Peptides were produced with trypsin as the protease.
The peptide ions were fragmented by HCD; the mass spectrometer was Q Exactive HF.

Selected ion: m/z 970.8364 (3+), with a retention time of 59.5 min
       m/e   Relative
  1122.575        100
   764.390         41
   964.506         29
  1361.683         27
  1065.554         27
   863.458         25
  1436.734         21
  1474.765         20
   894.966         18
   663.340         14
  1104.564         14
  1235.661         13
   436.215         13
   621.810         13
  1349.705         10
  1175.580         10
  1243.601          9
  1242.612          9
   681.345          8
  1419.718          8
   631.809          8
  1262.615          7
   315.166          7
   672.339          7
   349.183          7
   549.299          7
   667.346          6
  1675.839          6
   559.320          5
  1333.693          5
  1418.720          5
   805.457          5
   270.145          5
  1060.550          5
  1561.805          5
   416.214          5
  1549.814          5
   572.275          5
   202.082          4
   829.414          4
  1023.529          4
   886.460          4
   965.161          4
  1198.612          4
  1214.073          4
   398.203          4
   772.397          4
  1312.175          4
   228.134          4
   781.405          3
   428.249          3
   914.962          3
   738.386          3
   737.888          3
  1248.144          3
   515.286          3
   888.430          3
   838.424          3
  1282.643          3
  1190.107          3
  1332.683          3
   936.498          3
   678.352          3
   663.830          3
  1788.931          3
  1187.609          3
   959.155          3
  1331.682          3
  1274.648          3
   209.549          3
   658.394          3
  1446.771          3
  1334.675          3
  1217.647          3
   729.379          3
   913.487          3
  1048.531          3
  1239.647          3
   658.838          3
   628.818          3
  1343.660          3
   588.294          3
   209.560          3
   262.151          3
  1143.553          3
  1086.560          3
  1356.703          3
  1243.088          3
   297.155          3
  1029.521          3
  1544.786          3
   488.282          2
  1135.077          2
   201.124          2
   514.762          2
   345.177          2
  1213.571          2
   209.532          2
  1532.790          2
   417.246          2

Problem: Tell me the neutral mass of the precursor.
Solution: 2909.487 Da, obtained as 3 × (m/z − 1.00728).

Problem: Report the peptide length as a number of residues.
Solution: Peptide length = 28 residues.

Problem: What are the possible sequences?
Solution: SSLGAVQNRFDSVISNLGTTVTNLSSSR
Reliability: 99%

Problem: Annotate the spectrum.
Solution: y2 = 262.151 | y3 = 349.183 | y4 = 436.215 | y5 = 549.299 | y6 = 663.340 | y7 = 764.390 | y8 = 863.458 | y9 = 964.506 | y10 = 1065.554 | y11 = 1122.575 | y12 = 1235.661 | y13 = 1349.705 | y14 = 1436.734 | y15 = 1549.814 | y22^2 = 1198.612 | y23^2 = 1248.144 | y25^2 = 1312.175 | b4 = 345.177 | b5 = 416.214 | b6 = 515.286 | b9 = 913.487 | b10 = 1060.550 | b11 = 1175.580 | b11^2 = 588.294 | b12 = 1262.615 | b12^2 = 631.809 | b13 = 1361.683 | b13^2 = 681.345 | b14 = 1474.765 | b14^2 = 737.888 | b15 = 1561.805 | b15^2 = 781.405 | b16 = 1675.839 | b16^2 = 838.424 | b17 = 1788.931 | b17^2 = 894.966 | y10-17 = 1048.531 | y11-18 = 1104.564 | y12-18 = 1217.647 | y13-18 = 1331.682 | y13-17 = 1332.683 | y14-18 = 1418.720 | y14-17 = 1419.718 | y15-17 = 1532.790 | y22-17^2 = 1190.107 | y24-18^2 = 1274.648 | b3-18 = 270.145 | b5-18 = 398.203 | b13-18 = 1343.660 | b13-18^2 = 672.339 | b14-17^2 = 729.379 | b15-18^2 = 772.397 | b16-18^2 = 829.414 | b17-17^2 = 886.460 | b18-17^2 = 914.962 | a13 = 1333.693 | a14 = 1446.771 | prec-17^3 = 965.161 | int SL = 201.124 | int SN = 202.082 | int VQ = 228.134 | int ISN-18 = 297.155 | int ISN = 315.166 | int ISNL = 428.249 | b14^2+i = 738.386

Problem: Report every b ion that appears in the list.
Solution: b4, b5, b6, b9, b10, b11, b12, b13, b14, b15, b16 and b17.

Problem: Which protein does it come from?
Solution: Flagellin (fliC, Q0JYN2), residues 364 to 391.

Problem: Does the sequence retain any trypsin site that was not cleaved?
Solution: Yes; the enzyme missed 1, after R9.